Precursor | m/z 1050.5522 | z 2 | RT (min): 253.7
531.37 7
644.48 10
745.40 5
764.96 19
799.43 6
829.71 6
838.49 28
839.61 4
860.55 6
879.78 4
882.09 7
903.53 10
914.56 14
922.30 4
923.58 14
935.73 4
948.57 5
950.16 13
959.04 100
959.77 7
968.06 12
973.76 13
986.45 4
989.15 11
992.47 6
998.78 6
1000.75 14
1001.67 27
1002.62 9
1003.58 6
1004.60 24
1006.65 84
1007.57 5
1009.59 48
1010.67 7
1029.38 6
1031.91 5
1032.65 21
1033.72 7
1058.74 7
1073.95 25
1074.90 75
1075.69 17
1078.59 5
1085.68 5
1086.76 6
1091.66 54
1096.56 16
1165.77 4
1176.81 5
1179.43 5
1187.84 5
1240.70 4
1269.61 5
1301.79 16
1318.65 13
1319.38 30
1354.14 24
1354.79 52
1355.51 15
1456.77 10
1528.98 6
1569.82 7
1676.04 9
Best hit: [TMT6plex]-STLITDGSSPINLFSTAF, 99%
Modifications: a TMT 6/10/11-plex tag on the N-terminus
Elemental formula: C92[13C]4H151N20[15N]O31
Share of listed intensity explained: 25%
Source protein: Major vault protein (Mvp, Q62667)
Residues: 829-846
Species: Rattus norvegicus
Stretches of unproven order: S1-L3, G7-S8, P10-I11, N12-L13, S15-F18
Fragment ions: 799.43 = y7; 1009.59 = y9; 1096.56 = y10; 1240.70 = y12; 1456.77 = y14; 1569.82 = y15; 531.37 = b3; 644.48 = b4; 745.40 = b5; 860.55 = b6; 1004.60 = b8; 1091.66 = b9; 1301.79 = b11; 1528.98 = b13; 1676.04 = b14; 992.47 = y9-NH3; 1078.59 = y10-H2O; 1165.77 = y11-H2O; 986.45 = b8-H2O; 1010.67 = y9+i

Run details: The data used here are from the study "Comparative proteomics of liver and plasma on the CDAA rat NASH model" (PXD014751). The analysed material came from Rattus norvegicus. Sample details: strain: Han Wistar (RjHan:WI); time: 12 weeks on diet; diet: CDAA and CSAA animals mixed in one TMT plex. The proteins underwent trypsin digestion. Instrument: Orbitrap Fusion Lumos, CID. MS2 resolution: low (0.5 m/z tolerance).